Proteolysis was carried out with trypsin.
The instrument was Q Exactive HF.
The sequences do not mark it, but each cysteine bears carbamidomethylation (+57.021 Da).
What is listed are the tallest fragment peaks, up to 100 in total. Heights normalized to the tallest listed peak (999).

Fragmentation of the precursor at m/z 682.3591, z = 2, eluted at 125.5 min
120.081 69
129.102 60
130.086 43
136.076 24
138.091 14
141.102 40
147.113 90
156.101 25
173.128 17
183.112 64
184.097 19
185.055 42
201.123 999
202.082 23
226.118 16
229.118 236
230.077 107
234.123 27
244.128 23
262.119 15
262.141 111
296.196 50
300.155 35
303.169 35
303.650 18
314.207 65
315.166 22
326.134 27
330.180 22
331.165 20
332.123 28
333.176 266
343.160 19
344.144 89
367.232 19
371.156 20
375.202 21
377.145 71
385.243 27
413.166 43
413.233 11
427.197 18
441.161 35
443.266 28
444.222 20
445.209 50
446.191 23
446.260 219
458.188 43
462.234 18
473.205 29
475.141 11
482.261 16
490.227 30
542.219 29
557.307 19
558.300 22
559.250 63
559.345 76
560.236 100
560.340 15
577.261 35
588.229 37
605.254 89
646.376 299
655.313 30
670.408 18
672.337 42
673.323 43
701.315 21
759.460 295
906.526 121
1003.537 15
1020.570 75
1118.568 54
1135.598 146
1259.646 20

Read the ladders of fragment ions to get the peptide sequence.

Since the precursor at m/z 682.3591 has charge 2+, its neutral mass is 1362.704 Da.

With water plus a proton (19.018) as the starting point, the y ladder from the C-terminus reads:
y1 147.113: +128.095 = K
y2 262.141: +115.028 = D
y3 333.176: +71.035 = A
y4 446.260: +113.084 = L/I
y5 559.345: +113.085 = L/I
y6 646.376: +87.031 = S
y7 759.460: +113.084 = L/I
y8 906.526: +147.066 = F
y9 1020.570: +114.044 = N
y10 1135.598: +115.028 = D
Subtracting the last y ion from MH+: 228.11 = a gap that fits D + L/I, or E + V, or M + P (order open)

b series (read from the N-terminus; start 1.007, a proton):
b2 229.118: +228.111 = a gap that fits D + L/I, or E + V, or M + P (order open)
b3 344.144: +115.026 = D
b4 458.188: +114.044 = N
b5 605.254: +147.066 = F

So far the sequence reads (228.111 Da)DNFLSLLADK, with masses in place of the unread parts. L is written for L/I.

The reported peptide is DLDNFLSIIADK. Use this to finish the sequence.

Gap 228.111 -> DL (228.111)
Peptide mass: 1362.703 Da (calculated).

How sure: secure
What each peak is: 120.081 = immonium F; 129.102 = y1-H2O; 130.086 = y1-NH3; 147.113 = y1; 201.123 = a2; 202.082 = DN-CO internal; 229.118 = b2; 230.077 = DN internal; 234.123 = NF-CO internal; 244.128 = y2-H2O; 262.119 = NF internal; 262.141 = y2; 296.196 = LSI-H2O internal; 300.155 = IAD internal; 314.207 = LSI internal; 315.166 = y3-H2O; 326.134 = b3-H2O; 333.176 = y3; 343.160 = LDN internal; 344.144 = b3; 375.202 = NFL internal; 377.145 = DNF internal; 385.243 = SIIA internal; 441.161 = b4-NH3; 446.260 = y4; 458.188 = b4; 462.234 = NFLS internal; 490.227 = LDNF internal; 559.345 = y5; 577.261 = a5; 588.229 = b5-NH3; 605.254 = b5; 646.376 = y6; 701.315 = b6-NH3; 759.460 = y7; 906.526 = y8; 1003.537 = y9-NH3; 1020.570 = y9; 1118.568 = y10-NH3; 1135.598 = y10